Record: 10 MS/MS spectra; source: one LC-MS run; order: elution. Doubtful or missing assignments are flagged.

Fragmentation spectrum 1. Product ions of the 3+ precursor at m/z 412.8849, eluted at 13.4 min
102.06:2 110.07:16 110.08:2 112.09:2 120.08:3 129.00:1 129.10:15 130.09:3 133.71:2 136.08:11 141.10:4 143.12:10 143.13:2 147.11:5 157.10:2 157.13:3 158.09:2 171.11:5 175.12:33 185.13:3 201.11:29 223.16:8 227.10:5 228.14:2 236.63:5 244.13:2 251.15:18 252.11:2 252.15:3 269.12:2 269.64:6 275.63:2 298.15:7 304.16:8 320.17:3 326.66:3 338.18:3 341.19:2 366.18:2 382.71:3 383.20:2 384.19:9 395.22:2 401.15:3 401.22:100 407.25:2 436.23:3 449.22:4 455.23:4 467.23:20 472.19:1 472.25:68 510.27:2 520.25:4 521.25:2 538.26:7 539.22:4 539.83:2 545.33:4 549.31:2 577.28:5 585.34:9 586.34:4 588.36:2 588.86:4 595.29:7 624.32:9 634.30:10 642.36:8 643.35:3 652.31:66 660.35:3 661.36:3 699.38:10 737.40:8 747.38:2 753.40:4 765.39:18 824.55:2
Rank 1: HLSEAGGLAPER
How sure: 0.99
Molecular formula: C52H85N17O18
Monoisotopic mass: 1235.6258 Da
Precursor mass error: +5.7 ppm
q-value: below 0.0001
Order not shown by the fragments: H1-L2
Fragment annotation:
  175.12 y1+
  304.16 y2+
  401.22 y3+
  201.11 y3++
  472.25 y4+
  236.63 y4++
  585.34 y5+
  642.36 y6+
  699.38 y7+
  251.15 b2+
  338.18 b3+
  467.23 b4+
  538.26 b5+
  269.64 b5++
  595.29 b6+
  298.15 b6++
  652.31 b7+
  326.66 b7++
  765.39 b8+
  158.09 y1-NH3+
  383.20 y3-H2O+
  384.19 y3-NH3+
  455.23 y4-NH3+
  341.19 y7-H2O++
  320.17 b3-H2O+
  449.22 b4-H2O+
  520.25 b5-H2O+
  577.28 b6-H2O+
  634.30 b7-H2O+
  747.38 b8-H2O+
  223.16 a2+
  510.27 a5+
  624.32 a7+
  737.40 a8+
  143.12 internal GL-CO
  157.13 internal LA-CO
  171.11 internal GL
  185.13 internal LA
  227.10 internal PE
  228.14 internal GGL
  102.06 imm(E)
  110.07 imm(H)
  112.09 imm(R-NH3)

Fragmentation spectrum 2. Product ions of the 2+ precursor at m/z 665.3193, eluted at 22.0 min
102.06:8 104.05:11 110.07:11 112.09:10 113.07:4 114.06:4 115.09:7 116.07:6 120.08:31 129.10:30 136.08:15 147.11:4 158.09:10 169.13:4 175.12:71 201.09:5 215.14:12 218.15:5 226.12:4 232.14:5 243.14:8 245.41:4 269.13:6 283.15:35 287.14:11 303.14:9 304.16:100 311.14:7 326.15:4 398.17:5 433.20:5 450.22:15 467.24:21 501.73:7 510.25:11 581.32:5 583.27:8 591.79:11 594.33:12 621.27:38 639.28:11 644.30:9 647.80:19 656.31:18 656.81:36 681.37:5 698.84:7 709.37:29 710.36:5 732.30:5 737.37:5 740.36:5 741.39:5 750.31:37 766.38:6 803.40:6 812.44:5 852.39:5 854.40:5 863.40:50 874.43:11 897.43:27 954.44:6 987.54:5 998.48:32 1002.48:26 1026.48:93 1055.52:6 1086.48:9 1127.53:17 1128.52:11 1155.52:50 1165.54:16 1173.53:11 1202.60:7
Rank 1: FYRIEGMEER
How sure: 0.99
Molecular formula: C58H88N16O18S
Monoisotopic mass: 1328.6183 Da
Precursor mass error: +4.3 ppm
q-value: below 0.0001
Order not shown by the fragments: none
Fragment annotation:
  175.12 y1+
  304.16 y2+
  433.20 y3+
  621.27 y5+
  750.31 y6+
  863.40 y7+
  510.25 y8++
  591.79 y9++
  311.14 b2+
  467.24 b3+
  709.37 b5+
  766.38 b6+
  897.43 b7+
  1026.48 b8+
  1155.52 b9+
  158.09 y1-NH3+
  287.14 y2-NH3+
  732.30 y6-H2O+
  1002.48 y8-NH3+
  501.73 y8-NH3++
  1165.54 y9-NH3+
  583.27 y9-NH3++
  450.22 b3-NH3+
  283.15 a2+
  998.48 a8+
  1127.53 a9+
  656.31 p-H2O++
  656.81 p-NH3++
  215.14 internal IE-CO
  243.14 internal IE
  102.06 imm(E)
  104.05 imm(M)
  112.09 imm(R-NH3)
  120.08 imm(F)
  136.08 imm(Y)

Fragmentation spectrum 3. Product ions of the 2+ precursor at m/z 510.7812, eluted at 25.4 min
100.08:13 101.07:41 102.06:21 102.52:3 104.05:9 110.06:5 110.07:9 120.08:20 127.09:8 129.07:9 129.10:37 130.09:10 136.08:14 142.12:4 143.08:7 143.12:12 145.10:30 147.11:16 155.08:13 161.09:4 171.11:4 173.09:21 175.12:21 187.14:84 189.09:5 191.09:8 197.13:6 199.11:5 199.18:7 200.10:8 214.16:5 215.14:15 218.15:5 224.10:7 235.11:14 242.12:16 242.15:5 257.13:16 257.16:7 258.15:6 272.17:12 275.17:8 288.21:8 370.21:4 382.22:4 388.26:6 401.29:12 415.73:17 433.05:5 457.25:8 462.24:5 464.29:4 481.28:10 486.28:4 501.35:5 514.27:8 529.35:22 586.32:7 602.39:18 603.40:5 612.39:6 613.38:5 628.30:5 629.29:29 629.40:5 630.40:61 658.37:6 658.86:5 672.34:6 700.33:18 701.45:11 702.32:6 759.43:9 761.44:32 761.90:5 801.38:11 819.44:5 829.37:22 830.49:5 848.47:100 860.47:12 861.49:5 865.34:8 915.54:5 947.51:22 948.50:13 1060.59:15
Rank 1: ATSMTQLLR
How sure: 0.99
Molecular formula: C42H77N13O14S
Monoisotopic mass: 1019.5434 Da
Precursor mass error: +4.4 ppm
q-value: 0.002
Order not shown by the fragments: A1-T2
Fragment annotation:
  175.12 y1+
  288.21 y2+
  401.29 y3+
  529.35 y4+
  630.40 y5+
  761.44 y6+
  848.47 y7+
  173.09 b2+
  612.39 y5-H2O+
  415.73 y7-H2O++
  155.08 b2-H2O+
  242.12 b3-H2O+
  145.10 a2+
  101.07 imm(Q)
  104.05 imm(M)

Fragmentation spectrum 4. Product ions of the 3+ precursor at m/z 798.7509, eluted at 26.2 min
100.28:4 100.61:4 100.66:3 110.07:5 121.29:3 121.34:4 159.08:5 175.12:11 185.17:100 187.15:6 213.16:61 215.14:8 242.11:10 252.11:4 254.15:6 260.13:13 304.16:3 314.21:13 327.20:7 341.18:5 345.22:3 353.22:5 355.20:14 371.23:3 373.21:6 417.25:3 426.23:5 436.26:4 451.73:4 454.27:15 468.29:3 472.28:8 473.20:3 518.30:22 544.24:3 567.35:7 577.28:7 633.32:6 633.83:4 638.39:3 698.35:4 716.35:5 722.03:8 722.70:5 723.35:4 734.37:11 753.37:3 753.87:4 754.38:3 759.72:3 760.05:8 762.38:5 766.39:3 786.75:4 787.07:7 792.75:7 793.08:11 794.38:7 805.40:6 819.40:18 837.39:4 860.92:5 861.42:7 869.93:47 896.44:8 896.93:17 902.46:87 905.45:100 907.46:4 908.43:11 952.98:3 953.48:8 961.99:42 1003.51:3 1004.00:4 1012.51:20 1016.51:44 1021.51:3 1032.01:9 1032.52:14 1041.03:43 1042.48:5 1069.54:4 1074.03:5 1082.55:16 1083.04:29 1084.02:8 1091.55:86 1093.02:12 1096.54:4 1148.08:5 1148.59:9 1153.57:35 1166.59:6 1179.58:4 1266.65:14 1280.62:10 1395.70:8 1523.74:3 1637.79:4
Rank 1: VLTGTIATNQELHNPATDTLER
How sure: 0.99
Molecular formula: C101H168N30O37
Monoisotopic mass: 2393.2187 Da
Precursor mass error: +5.1 ppm
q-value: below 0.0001
Order not shown by the fragments: none
Fragment annotation:
  175.12 y1+
  304.16 y2+
  417.25 y3+
  518.30 y4+
  633.32 y5+
  734.37 y6+
  805.40 y7+
  902.46 y8+
  451.73 y8++
  1016.51 y9+
  1153.57 y10+
  577.28 y10++
  1266.65 y11+
  633.83 y11++
  1395.70 y12+
  698.35 y12++
  1523.74 y13+
  762.38 y13++
  1637.79 y14+
  819.40 y14++
  869.93 y15++
  905.45 y16++
  961.99 y17++
  1012.51 y18++
  1041.03 y19++
  1091.55 y20++
  1148.08 y21++
  213.16 b2+
  314.21 b3+
  371.23 b4+
  472.28 b5+
  716.35 y6-H2O+
  753.37 y13-H2O++
  753.87 y13-NH3++
  860.92 y15-H2O++
  861.42 y15-NH3++
  896.44 y16-H2O++
  896.93 y16-NH3++
  952.98 y17-H2O++
  953.48 y17-NH3++
  1003.51 y18-H2O++
  1004.00 y18-NH3++
  1032.01 y19-H2O++
  1032.52 y19-NH3++
  1082.55 y20-H2O++
  1083.04 y20-NH3++
  353.22 b4-H2O+
  454.27 b5-H2O+
  567.35 b6-H2O+
  638.39 b7-H2O+
  185.17 a2+
  792.75 p-H2O+++
  793.08 p-NH3+++
  159.08 internal TG
  187.15 internal LT-CO
  215.14 internal LT
  242.11 internal TGT-H2O
  252.11 internal HN
  260.13 internal TGT
  373.21 internal LTGT
  473.20 internal TNQE
  110.07 imm(H)
  1148.59 y21++ 13C

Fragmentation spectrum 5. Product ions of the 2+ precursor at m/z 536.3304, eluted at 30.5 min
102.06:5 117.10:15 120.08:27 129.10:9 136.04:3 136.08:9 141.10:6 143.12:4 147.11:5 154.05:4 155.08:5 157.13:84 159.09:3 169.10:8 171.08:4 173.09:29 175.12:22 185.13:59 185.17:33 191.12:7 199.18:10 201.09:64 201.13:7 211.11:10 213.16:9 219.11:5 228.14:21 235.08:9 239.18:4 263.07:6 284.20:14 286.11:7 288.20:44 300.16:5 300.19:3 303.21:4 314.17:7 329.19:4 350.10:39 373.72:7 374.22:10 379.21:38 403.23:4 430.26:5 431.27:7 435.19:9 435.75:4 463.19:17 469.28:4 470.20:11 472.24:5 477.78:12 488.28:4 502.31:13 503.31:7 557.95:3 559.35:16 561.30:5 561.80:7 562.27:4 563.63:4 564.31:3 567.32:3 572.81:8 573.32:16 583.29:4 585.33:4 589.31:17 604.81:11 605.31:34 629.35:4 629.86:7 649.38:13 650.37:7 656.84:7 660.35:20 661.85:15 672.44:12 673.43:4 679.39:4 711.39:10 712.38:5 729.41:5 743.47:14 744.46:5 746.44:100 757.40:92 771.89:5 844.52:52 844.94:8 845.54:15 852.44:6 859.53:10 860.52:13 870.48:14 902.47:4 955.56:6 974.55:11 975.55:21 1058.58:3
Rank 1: VQTAIGELLK
How sure: 0.90
Molecular formula: C48H86N12O15
Monoisotopic mass: 1070.6336 Da
Precursor mass error: +11.8 ppm
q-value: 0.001
Order not shown by the fragments: V1-Q2, G6-L9
Fragment annotation:
  147.11 y1+
  559.35 y5+
  672.44 y6+
  743.47 y7+
  844.52 y8+
  228.14 b2+
  329.19 b3+
  129.10 y1-H2O+
  955.56 y9-NH3+
  477.78 y9-H2O++
  211.11 b2-NH3+
  102.06 imm(E)

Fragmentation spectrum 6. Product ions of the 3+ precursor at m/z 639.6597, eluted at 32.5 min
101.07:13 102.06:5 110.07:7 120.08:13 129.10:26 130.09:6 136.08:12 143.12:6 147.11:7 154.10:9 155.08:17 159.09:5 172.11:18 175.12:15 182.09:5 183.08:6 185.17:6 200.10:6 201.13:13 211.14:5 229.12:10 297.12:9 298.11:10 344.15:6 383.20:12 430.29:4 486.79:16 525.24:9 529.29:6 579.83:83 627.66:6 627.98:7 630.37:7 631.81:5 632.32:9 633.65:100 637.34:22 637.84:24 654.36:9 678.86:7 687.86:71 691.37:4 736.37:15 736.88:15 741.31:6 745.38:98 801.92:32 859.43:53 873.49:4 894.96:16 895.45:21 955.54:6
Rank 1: QADLDTDWGATLAEVRR
How sure: 0.99
Molecular formula: C81H129N25O29
Monoisotopic mass: 1915.9388 Da
Precursor mass error: +9.6 ppm
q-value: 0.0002
Order not shown by the fragments: G9-L12, A13-E14, V15-R16
Fragment annotation:
  175.12 y1+
  430.29 y3+
  630.37 y5+
  486.79 y9++
  579.83 y10++
  637.34 y11++
  687.86 y12++
  745.38 y13++
  801.92 y14++
  859.43 y15++
  894.96 y16++
  200.10 b2+
  955.54 y9-NH3+
  678.86 y12-H2O++
  736.37 y13-H2O++
  182.09 b2-H2O+
  183.08 b2-NH3+
  297.12 b3-H2O+
  298.11 b3-NH3+
  525.24 b5-H2O+
  741.31 b7-H2O+
  101.07 a1+
  172.11 a2+
  633.65 p-H2O+++
  201.13 internal DL-CO
  229.12 internal DL
  344.15 internal DLD
  102.06 imm(E)
  159.09 imm(W)
  637.84 y11++ 13C
  736.88 y13-H2O++ 13C
  895.45 y16++ 13C

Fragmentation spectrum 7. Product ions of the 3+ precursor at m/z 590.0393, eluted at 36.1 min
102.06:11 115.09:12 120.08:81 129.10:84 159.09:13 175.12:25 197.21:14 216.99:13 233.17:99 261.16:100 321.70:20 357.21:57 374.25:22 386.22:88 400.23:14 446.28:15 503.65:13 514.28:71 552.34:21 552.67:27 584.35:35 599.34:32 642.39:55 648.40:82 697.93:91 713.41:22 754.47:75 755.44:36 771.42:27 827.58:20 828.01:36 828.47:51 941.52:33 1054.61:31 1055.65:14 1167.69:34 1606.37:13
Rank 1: IFIVKLLLDAKQPNR
How sure: 0.99
Molecular formula: C83H142N22O20
Monoisotopic mass: 1767.0771 Da
Precursor mass error: +10.7 ppm
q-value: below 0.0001
Order not shown by the fragments: L8-D9, A10-K11, P13-N14
Fragment annotation:
  175.12 y1+
  386.22 y3+
  514.28 y4+
  713.41 y6+
  357.21 y6++
  941.52 y8+
  1054.61 y9+
  1167.69 y10+
  584.35 y10++
  648.40 y11++
  697.93 y12++
  754.47 y13++
  828.01 y14++
  552.34 y14+++
  261.16 b2+
  374.25 b3+
  827.58 b7+
  233.17 a2+
  120.08 imm(F)
  552.67 y14+++ 13C

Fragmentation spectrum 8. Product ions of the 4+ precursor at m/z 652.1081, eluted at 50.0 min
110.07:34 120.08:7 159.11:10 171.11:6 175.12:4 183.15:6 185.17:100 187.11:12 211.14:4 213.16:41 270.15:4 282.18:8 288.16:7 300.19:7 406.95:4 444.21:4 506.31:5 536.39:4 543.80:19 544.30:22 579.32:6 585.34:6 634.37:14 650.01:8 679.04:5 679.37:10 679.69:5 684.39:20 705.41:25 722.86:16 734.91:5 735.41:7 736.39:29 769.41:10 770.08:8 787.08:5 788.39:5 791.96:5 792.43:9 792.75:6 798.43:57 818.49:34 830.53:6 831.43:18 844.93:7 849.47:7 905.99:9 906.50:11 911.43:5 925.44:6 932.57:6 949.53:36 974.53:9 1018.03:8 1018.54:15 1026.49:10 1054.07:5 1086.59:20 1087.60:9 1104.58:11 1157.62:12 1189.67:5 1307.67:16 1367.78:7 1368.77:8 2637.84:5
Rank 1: IVSVTASHNDLTPLAHMLAQALFR
How sure: 0.98
Molecular formula: C116H189N33O33S
Monoisotopic mass: 2604.3846 Da
Precursor mass error: +7.2 ppm
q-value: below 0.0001
Order not shown by the fragments: T5-A6, N9-L11, P13-L14, A21-F23
Fragment annotation:
  175.12 y1+
  506.31 y4+
  634.37 y5+
  705.41 y6+
  818.49 y7+
  949.53 y8+
  1086.59 y9+
  543.80 y9++
  1157.62 y10+
  579.32 y10++
  1367.78 y12+
  684.39 y12++
  734.91 y13++
  905.99 y16++
  974.53 y17++
  650.01 y17+++
  1018.03 y18++
  679.04 y18+++
  736.39 y20+++
  769.41 y21+++
  798.43 y22+++
  831.43 y23+++
  213.16 b2+
  300.19 b3+
  282.18 b3-H2O+
  185.17 a2+
  159.11 internal VS-CO
  183.15 internal PL-CO
  187.11 internal VS
  211.14 internal PL
  270.15 internal SVT-H2O
  288.16 internal SVT
  444.21 internal NDLT
  110.07 imm(H)
  120.08 imm(F)
  544.30 y9++ 13C
  679.37 y18+++ 13C
  735.41 y13++ 13C
  906.50 y16++ 13C
  1018.54 y18++ 13C

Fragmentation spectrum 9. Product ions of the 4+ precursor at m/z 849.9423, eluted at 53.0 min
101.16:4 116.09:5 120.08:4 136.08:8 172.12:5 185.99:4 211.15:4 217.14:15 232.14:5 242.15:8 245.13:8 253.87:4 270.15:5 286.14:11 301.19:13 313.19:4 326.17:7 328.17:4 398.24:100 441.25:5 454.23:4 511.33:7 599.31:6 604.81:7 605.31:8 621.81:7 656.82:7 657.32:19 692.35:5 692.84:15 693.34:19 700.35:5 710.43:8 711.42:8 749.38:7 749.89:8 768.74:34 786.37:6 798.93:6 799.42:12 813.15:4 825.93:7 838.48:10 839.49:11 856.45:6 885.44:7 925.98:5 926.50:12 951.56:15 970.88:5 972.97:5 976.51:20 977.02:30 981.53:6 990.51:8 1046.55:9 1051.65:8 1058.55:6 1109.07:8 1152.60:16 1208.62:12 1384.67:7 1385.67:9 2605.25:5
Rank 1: DGLVDVTPLAEATYPLAAFQAALDHASRPGAMK
How sure: 0.60
Fragment annotation:
  976.51 y19++
  1208.62 y23++
  286.14 b3+
  599.31 b6+
  700.35 b7+
  981.53 b10+
  799.42 y8-H2O+
  120.08 imm(F)
  136.08 imm(Y)
  977.02 y19++ 13C
Apparently also in the isolation window: VVNGQTGEVLEDAALVLQAQLPPGK (3+), giving y3+ 301.19, y4+ 398.24, y5+ 511.33, y7+ 710.43, y9+ 951.56

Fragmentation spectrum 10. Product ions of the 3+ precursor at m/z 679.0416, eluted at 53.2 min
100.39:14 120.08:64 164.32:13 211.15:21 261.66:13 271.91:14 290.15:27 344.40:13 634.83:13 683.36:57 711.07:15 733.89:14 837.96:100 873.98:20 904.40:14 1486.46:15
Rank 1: AAFAPLVPFFNLFGDRPR
How sure: 0.60
Fragment annotation:
  634.83 y10++
  683.36 y11++
  837.96 y14++
  290.15 b3+
  211.15 internal PL
  120.08 imm(F)

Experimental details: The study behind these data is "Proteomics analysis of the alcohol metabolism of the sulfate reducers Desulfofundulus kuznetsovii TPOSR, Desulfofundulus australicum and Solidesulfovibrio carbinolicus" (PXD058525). The sample: material: cells; genotype: wild type; treatment: electron donor: methanol; dose: 20 mM; medium: sulfate basal medium with cobalt and vitamin B12; time: mid-exponential phase. Protease used: trypsin. The instrument was Orbitrap Exploris 480, and the fragmentation method was HCD.